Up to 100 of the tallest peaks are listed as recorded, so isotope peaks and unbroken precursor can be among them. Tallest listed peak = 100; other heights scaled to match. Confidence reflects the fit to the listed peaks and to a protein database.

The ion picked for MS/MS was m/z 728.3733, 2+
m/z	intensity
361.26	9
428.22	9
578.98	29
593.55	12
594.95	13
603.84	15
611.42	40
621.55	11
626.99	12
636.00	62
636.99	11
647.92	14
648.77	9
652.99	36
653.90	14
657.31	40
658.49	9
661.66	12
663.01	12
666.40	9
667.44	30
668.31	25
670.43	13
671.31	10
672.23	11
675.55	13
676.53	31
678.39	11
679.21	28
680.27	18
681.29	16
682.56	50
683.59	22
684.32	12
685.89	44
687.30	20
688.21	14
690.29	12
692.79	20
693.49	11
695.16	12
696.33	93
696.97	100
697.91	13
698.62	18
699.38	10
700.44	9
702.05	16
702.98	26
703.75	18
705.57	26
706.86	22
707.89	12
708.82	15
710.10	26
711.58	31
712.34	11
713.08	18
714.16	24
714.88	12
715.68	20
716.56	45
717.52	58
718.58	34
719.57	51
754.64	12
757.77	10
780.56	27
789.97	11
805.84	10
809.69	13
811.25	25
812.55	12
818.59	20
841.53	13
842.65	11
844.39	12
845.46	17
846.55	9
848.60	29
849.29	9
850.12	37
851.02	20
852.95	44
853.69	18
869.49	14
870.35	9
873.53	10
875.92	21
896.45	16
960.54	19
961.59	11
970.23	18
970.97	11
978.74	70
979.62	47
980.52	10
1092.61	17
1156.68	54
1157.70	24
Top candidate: GKNPVSM[+15.9949]DHLSVR
Chance of being right: 90%
Competing matches: n/a
Modifications: oxidation on M7 | Bonds covered: 6 of 12 | Protein: Small nuclear ribonucleoprotein Sm D1 (CHLRE_16g665400v5, A0A2K3CTT9) | Position in protein: 50-62 | Protein's organism: Chlamydomonas reinhardtii | Residues the ladder does not order: G1-K2, P4-V5, M7-D8, H9-L10, S11-R13
Ions assigned:
ion	m/z
y3	361.26
y5	611.42
y11^2	636.00
precursor-18^2	719.57
b8	845.46
b8 13C	846.55
y7	873.53
y8	960.54
y8 13C	961.59
y10	1156.68
y10 13C	1157.70

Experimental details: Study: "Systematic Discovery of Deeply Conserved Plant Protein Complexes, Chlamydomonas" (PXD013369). Species: Chlamydomonas reinhardtii. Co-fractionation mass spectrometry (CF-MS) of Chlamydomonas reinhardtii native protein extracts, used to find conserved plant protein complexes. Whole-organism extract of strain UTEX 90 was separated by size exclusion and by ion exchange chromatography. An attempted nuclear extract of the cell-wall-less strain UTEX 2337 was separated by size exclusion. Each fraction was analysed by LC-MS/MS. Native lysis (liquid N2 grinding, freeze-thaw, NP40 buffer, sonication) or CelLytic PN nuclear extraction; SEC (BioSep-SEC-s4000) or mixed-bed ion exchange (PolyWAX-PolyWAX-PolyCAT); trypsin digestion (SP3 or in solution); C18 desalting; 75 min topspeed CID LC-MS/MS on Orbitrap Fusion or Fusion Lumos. The sample: run type: fraction series; strain: UTEX 2337 (cell wall-less); material: whole cells; extract: nuclear extract (CelLytic PN kit); method: size exclusion fractionation (BioSep-SEC-s4000), Orbitrap Fusion; fraction: 27. Digestion was done with trypsin. The fragment scans are low resolution (about ±0.5 m/z).